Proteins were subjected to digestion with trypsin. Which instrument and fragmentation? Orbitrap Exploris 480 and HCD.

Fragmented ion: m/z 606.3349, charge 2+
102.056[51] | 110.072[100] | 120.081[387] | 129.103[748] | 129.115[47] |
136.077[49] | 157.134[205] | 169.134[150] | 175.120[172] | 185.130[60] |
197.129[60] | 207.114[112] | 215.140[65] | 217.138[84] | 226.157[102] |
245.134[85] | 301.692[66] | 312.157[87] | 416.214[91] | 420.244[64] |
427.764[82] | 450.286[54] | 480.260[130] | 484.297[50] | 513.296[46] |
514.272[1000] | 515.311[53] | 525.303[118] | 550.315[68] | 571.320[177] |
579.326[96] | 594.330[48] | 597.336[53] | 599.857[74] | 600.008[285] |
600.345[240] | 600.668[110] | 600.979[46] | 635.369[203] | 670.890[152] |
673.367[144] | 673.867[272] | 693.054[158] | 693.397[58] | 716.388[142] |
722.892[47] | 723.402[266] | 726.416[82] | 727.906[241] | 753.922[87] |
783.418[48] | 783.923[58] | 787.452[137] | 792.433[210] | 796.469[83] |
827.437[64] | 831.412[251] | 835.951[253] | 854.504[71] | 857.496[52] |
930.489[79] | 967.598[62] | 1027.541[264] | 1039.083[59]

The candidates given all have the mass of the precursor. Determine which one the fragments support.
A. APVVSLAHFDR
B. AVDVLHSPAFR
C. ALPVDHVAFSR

C, namely ALPVDHVAFSR. Matched ions (b and y): 1 for A, 2 for B and 10 for C.

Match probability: 0.99
Fragment assignments: 175.120 -> y1 | 480.260 -> y4 | 579.326 -> y5 | 716.388 -> y6 | 831.412 -> y7 | 416.214 -> y7++ | 930.489 -> y8 | 1027.541 -> y9 | 514.272 -> y9++ | 185.130 -> b2 | 157.134 -> a2 | 597.336 -> precursor-H2O++ | 312.157 -> int PVD | 110.072 -> Imm-H | 120.081 -> Imm-F | 129.115 -> Imm-R